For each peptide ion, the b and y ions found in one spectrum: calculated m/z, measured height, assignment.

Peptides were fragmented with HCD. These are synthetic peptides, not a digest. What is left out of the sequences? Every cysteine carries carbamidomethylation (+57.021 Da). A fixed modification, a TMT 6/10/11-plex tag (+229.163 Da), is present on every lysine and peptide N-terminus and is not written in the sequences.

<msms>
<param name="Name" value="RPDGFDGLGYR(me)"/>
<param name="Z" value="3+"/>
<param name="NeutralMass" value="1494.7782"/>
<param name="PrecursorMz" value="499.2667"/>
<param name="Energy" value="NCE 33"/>
<mz_values>189.135 193.639 299.679 328.190 352.198 386.271 401.724 409.219 459.238 487.748 522.303 544.290 572.801 579.325 598.351 654.333 694.352 841.420 898.442 1110.521 1144.595</mz_values>
<intensity_values>13.0 3.0 100.0 4.0 2.0 1.0 3.0 14.0 44.0 7.0 4.0 5.0 16.0 29.0 1.0 5.0 7.0 2.0 17.0 1.0 1.0</intensity_values>
<ion>"y1" "b1++" "b3++" "b4++" "y2" "b1" "b5++" "y3" "b6++" "b7++" "y4" "b8++" "b9++" "y5" "b3" "b10++" "y6" "y7" "y8" "y10" "b9"</ion>
</msms>

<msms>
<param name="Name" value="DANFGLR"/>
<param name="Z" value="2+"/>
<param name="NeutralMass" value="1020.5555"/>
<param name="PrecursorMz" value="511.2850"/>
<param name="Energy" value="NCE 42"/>
<mz_values>175.119 288.203 345.197 416.234 492.293 530.277 606.336 677.373 734.367</mz_values>
<intensity_values>91.0 4.0 30.0 23.0 10.0 100.0 7.0 96.0 67.0</intensity_values>
<ion>"y1" "y2" "b1" "b2" "y4" "b3" "y5" "y6" "b5"</ion>
</msms>

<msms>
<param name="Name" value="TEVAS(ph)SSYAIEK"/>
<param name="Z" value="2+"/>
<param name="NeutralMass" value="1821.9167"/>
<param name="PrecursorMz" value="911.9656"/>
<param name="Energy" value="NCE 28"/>
<mz_values>331.218 376.276 460.260 505.318 559.329 618.402 630.366 689.440 852.503 939.535 1026.567</mz_values>
<intensity_values>29.0 100.0 71.0 47.0 59.0 29.0 34.0 33.0 17.0 17.0 29.0</intensity_values>
<ion>"b1" "y1" "b2" "y2" "b3" "y3" "b4" "y4" "y5" "y6" "y7"</ion>
</msms>

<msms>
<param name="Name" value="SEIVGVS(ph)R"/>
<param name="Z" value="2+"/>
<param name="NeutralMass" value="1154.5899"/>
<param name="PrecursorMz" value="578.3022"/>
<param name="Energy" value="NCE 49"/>
<mz_values>175.119 317.202 446.245 559.329 658.397 715.419</mz_values>
<intensity_values>27.0 18.0 100.0 42.0 12.0 10.0</intensity_values>
<ion>"y1" "b1" "b2" "b3" "b4" "b5"</ion>
</msms>

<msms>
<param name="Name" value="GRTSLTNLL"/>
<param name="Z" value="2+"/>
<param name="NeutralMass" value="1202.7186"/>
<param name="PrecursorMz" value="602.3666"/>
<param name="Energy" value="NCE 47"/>
<mz_values>132.102 245.186 287.192 316.190 372.732 423.256 443.293 480.277 536.819 631.372 660.393 744.457 845.504 917.541 959.547</mz_values>
<intensity_values>34.0 28.3 20.8 52.8 20.8 52.8 17.0 100.0 5.7 17.0 5.7 24.5 17.0 7.6 43.4</intensity_values>
<ion>"y1" "y2" "b1" "b4++" "b5++" "b6++" "b2" "b7++" "b8++" "b4" "y6" "b5" "b6" "y8" "b7"</ion>
</msms>

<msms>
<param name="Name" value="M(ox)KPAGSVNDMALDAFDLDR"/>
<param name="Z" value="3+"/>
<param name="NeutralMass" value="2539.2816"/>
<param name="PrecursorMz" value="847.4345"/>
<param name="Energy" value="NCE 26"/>
<mz_values>175.119 290.146 367.735 377.206 403.230 451.780 480.291 518.257 523.807 573.341 630.363 665.325 687.876 734.464 736.362 753.396 788.915 845.457 851.389 902.971 938.489 959.575 964.473 1012.023 1035.510 1046.607 1069.537 1082.549 1126.079 1145.675 1166.551 1183.592 1281.578 1395.621 1494.689 1806.833</mz_values>
<intensity_values>55.0 3.0 11.0 4.0 51.0 7.0 6.0 7.0 15.0 30.0 19.0 9.0 100.0 2.0 64.0 33.0 49.0 28.0 28.0 65.0 17.0 2.0 28.0 4.0 26.0 2.0 28.0 8.0 2.0 3.0 36.0 19.0 10.0 15.0 3.0 3.0</intensity_values>
<ion>"y1" "y2" "b2++" "b1" "y3" "b4++" "b5++" "y4" "b6++" "b7++" "b8++" "y5" "b9++" "b2" "y6" "b10++" "b11++" "b12++" "y7" "b13++" "b14++" "b5" "y8" "b15++" "y9" "b6" "b16++" "y18++" "b17++" "b7" "y10" "b18++" "y11" "y12" "y13" "y17"</ion>
</msms>

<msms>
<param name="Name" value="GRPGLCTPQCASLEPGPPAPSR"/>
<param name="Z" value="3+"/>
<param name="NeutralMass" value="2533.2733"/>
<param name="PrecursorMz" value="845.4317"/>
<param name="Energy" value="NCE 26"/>
<mz_values>175.119 312.677 359.204 389.714 430.241 435.745 443.293 486.268 527.294 534.795 598.824 624.346 669.827 678.839 681.368 714.358 757.874 778.421 782.383 814.416 878.937 907.463 927.464 955.974 971.529 1004.501 1020.547 1088.546 1107.579 1178.616 1180.588 1196.641 1338.647 1427.708 1514.740 1563.758 1756.867</mz_values>
<intensity_values>3.0 10.0 6.0 15.0 1.0 2.0 3.0 8.0 4.0 1.0 9.0 7.0 1.0 11.0 5.0 15.0 20.0 75.0 6.0 23.0 100.0 12.0 3.0 8.0 5.0 1.0 5.0 5.0 9.0 5.0 3.0 2.0 4.0 1.0 1.0 4.0 4.0</intensity_values>
<ion>"y1" "y6++" "y3" "y8++" "y4" "b6++" "b2" "b7++" "y5" "b8++" "b9++" "y6" "y13++" "b10++" "y7" "b11++" "b12++" "y8" "y15++" "b13++" "b14++" "y9" "b15++" "b16++" "b7" "b17++" "y10" "b19++" "y11" "y12" "b21++" "b9" "y13" "b11" "b12" "y15" "b14"</ion>
</msms>

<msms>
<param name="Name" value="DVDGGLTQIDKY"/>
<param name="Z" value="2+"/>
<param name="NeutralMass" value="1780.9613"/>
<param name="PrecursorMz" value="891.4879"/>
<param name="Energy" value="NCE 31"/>
<mz_values>345.197 444.266 539.339 559.292 616.314 654.366 673.335 767.450 786.419 800.951 887.467 895.509 996.556 1015.526 1109.640 1128.610 1166.662 1223.683 1243.637 1338.710 1437.779</mz_values>
<intensity_values>36.0 16.0 100.0 97.0 9.0 26.0 18.0 15.0 23.0 35.0 14.0 13.0 19.0 20.0 5.0 11.0 6.0 45.0 46.0 14.0 10.0</intensity_values>
<ion>"b1" "b2" "y2" "b3" "b4" "y3" "b5" "y4" "b6" "b11++" "b7" "y5" "y6" "b8" "y7" "b9" "y8" "y9" "b10" "y10" "y11"</ion>
</msms>

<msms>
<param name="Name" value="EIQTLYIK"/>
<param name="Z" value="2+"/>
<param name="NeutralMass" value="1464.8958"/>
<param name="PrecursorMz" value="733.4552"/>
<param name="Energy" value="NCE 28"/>
<mz_values>359.213 376.276 472.297 489.360 600.355 652.423 701.403 765.507 814.487 866.555 977.551 994.613 1090.635 1107.698</mz_values>
<intensity_values>85.0 100.0 67.0 51.0 52.0 88.0 57.0 40.0 49.0 54.0 44.0 33.0 28.0 31.0</intensity_values>
<ion>"b1" "y1" "b2" "y2" "b3" "y3" "b4" "y4" "b5" "y5" "b6" "y6" "b7" "y7"</ion>
</msms>